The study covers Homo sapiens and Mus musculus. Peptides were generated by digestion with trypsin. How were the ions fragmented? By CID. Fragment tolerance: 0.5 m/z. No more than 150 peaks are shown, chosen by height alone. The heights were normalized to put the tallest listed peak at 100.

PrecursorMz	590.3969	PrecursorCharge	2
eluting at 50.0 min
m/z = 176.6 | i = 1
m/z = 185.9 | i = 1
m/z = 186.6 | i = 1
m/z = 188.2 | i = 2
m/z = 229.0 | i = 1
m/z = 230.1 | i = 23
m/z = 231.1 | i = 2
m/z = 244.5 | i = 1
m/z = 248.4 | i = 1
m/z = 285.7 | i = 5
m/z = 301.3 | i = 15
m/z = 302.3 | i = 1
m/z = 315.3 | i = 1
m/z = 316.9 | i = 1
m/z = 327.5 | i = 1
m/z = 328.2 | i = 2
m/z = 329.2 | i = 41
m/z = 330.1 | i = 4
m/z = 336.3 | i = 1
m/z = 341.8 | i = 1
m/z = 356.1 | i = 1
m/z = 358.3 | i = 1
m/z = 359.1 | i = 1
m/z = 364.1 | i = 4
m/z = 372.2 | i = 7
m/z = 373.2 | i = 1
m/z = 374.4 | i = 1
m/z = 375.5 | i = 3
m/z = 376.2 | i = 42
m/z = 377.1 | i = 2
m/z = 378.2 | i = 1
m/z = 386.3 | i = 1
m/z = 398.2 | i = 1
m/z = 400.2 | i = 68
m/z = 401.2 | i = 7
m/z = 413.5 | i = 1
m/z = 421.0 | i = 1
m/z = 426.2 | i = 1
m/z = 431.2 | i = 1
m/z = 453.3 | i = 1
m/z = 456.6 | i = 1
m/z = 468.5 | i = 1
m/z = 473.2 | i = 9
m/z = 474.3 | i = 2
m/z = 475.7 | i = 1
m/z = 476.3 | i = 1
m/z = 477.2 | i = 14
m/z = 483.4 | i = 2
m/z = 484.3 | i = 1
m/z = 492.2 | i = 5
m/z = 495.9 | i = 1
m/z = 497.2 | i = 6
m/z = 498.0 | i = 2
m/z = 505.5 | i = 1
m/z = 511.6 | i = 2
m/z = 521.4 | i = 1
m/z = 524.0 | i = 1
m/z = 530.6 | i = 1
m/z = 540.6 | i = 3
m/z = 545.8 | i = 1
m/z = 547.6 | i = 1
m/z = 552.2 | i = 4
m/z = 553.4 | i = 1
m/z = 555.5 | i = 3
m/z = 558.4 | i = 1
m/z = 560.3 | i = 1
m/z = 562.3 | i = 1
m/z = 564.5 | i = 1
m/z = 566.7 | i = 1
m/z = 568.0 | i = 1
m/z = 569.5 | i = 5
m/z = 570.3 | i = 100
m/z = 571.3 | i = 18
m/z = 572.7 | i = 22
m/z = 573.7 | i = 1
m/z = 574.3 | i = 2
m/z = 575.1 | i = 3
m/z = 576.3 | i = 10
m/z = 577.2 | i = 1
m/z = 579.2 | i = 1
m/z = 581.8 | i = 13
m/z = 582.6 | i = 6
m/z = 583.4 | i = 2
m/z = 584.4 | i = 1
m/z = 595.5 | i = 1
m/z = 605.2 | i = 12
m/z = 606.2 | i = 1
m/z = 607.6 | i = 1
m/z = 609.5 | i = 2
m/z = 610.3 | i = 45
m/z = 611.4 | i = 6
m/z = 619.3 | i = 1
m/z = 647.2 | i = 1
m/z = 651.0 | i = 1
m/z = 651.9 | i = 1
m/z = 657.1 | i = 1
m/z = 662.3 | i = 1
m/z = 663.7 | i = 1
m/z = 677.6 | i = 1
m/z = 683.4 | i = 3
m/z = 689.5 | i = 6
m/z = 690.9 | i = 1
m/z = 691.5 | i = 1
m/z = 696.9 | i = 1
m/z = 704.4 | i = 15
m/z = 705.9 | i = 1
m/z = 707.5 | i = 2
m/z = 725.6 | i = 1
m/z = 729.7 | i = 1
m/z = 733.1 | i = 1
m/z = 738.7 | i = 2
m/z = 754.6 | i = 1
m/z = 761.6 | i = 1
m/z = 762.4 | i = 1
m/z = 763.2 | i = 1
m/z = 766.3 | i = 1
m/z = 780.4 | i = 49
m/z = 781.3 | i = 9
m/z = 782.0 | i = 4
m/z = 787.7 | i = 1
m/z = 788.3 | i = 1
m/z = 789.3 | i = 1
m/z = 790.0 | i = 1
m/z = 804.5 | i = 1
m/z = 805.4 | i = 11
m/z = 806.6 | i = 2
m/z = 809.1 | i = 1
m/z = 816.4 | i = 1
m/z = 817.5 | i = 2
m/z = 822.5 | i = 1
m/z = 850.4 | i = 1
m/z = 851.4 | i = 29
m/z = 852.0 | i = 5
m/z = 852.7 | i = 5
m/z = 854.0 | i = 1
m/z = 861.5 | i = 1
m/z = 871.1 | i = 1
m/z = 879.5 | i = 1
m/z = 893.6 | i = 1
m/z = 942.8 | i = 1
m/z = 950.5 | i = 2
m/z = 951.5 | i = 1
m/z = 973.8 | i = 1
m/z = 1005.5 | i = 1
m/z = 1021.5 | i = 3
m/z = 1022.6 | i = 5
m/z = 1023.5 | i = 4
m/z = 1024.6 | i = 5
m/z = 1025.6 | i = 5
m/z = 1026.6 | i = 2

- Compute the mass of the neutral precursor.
  1178.779 Da, i.e. (m/z − 1.00728) × 2.

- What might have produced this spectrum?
  (tmt)-VAPIPPK(tmt) (0.90) or (tmt)-VAPLPPK(tmt) (0.10)
The I/L forms fit the peaks equally well.

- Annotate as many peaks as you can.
  301.3 = a1 | 329.2 = b1 | 372.2 = a2 | 376.2 = y1 | 377.1 = y1+i | 400.2 = b2 | 401.2 = b2+i | 473.2 = y2 | 474.3 = y2+i | 497.2 = b3 | 570.3 = y3 | 571.3 = y3+i | 610.3 = b4 | 611.4 = b4+i | 683.4 = y4 | 780.4 = y5 | 781.3 = y5+i | 851.4 = y6

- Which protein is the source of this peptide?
  Rho GTPase-activating protein 44 (Arhgap44, Q5SSM3, Mus musculus), residues 647 to 653; it is shared, with other genes numbering 1.